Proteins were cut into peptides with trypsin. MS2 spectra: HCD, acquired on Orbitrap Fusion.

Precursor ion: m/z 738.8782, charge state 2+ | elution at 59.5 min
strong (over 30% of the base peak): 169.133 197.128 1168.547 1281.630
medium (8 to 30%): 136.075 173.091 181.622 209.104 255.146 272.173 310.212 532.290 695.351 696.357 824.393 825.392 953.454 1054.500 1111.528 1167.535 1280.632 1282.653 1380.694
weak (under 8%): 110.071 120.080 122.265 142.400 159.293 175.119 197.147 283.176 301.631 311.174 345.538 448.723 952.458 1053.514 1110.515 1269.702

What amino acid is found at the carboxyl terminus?
Residue: arginine (R).

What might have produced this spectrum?
PVLGGTQEYPYPR, very strong

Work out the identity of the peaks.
[(136.075, "imm(Y)"), (169.133, "a2"), (175.119, "y1"), (197.128, "b2"), (255.146, "y2-NH3"), (272.173, "y2"), (310.212, "b3"), (532.290, "y4"), (695.351, "y5"), (824.393, "y6"), (952.458, "y7"), (1053.514, "y8"), (1110.515, "y9"), (1167.535, "y10"), (1280.632, "y11")]

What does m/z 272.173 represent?
The identity of the m/z 272.173 peak is y2: the last 2 residues (PR), charge 1+.

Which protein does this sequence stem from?
Linoleate 9S-lipoxygenase 1 (LOX1, Q06327), residues 217 to 229 (not unique: other genes encoding it, 2).

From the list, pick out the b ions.
b2 and b3.